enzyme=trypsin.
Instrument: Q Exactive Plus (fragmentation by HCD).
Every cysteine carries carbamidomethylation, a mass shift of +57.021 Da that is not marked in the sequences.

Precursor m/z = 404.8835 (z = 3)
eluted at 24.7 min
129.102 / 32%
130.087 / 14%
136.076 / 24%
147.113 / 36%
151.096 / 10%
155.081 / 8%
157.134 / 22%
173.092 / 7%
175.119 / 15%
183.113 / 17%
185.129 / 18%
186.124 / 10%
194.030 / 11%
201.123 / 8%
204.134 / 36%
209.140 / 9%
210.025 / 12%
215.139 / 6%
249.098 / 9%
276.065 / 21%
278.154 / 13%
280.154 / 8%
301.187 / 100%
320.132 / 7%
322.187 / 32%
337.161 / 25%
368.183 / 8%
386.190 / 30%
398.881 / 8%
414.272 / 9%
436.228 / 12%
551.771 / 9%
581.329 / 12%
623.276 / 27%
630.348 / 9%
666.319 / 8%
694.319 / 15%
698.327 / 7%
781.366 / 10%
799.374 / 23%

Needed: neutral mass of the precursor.
The m/z less the proton mass (1.00728), all multiplied by 3, is 1211.629 Da.

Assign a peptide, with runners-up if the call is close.
AQHVFDTLPGK (secure)

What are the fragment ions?
* 129.10 = y1-H2O
* 130.09 = y1-NH3
* 147.11 = y1
* 151.10 = y3++
* 155.08 = PG internal
* 186.12 = y2-H2O
* 204.13 = y2
* 215.14 = TL internal
* 301.19 = y3
* 320.13 = b3-NH3
* 337.16 = b3
* 398.88 = precursor-H2O+++
* 414.27 = y4
* 436.23 = b4
* 630.35 = y6
* 698.33 = b6
* 781.37 = b7-H2O
* 799.37 = b7

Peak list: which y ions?
y1, y2, y3, y4 and y6.